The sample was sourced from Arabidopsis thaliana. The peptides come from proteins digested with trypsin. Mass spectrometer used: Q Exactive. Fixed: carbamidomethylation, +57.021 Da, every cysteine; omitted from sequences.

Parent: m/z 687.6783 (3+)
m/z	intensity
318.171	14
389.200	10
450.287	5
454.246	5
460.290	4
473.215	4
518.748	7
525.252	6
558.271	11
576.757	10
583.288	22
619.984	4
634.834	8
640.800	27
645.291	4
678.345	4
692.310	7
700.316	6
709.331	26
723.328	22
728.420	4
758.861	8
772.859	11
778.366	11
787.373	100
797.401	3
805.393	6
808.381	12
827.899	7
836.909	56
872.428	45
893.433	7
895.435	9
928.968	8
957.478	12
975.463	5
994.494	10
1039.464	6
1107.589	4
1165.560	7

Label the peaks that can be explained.
450.287: y(3) +FRK
454.246: y(7)++
1165.560: y(9) +EE
583.288: y(9)++
640.800: y(10)++ +N[+0.9840]
709.331: y(11)++ +H
758.861: y(12)++ +V
787.373: y(13)++ +G
836.909: y(14)++ +V
872.428: y(15)++ +A
928.968: y(16)++ +L
957.478: y(17)++ +G
700.316: y(11)-H2O++
778.366: y(13)-H2O++
827.899: y(14)-H2O++

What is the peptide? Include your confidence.
- FGLAVGVHN[+0.9840]EEGRDEFRK (confidence 0.99)

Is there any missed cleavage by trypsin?
After R13 and R17; 2 in total.